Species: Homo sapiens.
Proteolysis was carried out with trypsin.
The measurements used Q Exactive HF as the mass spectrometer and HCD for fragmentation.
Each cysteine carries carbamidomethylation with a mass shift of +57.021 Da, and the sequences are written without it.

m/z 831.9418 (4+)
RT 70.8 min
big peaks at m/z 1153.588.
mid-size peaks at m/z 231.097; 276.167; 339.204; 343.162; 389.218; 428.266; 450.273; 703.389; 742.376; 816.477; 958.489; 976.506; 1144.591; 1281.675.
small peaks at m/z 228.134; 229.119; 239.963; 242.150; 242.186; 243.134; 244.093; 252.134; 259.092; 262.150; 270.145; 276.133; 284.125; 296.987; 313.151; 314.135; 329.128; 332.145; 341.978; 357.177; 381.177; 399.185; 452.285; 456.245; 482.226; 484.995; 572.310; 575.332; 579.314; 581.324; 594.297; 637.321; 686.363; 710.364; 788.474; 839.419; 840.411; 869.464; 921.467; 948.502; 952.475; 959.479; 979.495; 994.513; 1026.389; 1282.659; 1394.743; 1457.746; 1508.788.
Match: KWIFQICPATETIVENLKPNTVYEFGVK
Confidence in the match: 0.90
Competing matches: nothing close
Modifications: only the fixed ones
Chemical formula: C155H238N36O43S
Theoretical neutral mass: 3323.7264 Da
Intensity explained: 70%
Cleavages seen: 12 of 27
Protein: Target of Nesh-SH3 (ABI3BP, Q7Z7G0)
Position in protein: 168-195
Species: Homo sapiens
Neutral mass: 3323.738 Da
Residues the ladder does not order: K1-I3, P8-A9, T10-E15, N16-L17, P19-V22, F25-K28
Fragment annotation: internal NL (228.134) | internal VE (229.119) | internal TE (231.097) | internal QI (242.150) | internal LK (242.186) | internal EN (244.093) | internal PAT-H2O (252.134) | internal PAT (270.145) | internal FQ (276.133) | internal PNT (313.151) | internal TET-H2O (314.135) | internal CPA (329.128) | internal TET (332.145) | internal VEN (343.162) | internal ENL (357.177) | internal IFQ (389.218) | internal PATE (399.185) | b3 (428.266) | y4 (450.273) | internal IVEN (456.245) | b4 (575.332) | y5 (579.314) | b5-NH3 (686.363) | b5 (703.389) | y6 (742.376) | b6 (816.477) | b7-H2O (958.489) | b7-NH3 (959.479) | b7 (976.506) | b9 (1144.591) | y10 (1153.588) | y11 (1281.675) | y13 (1508.788)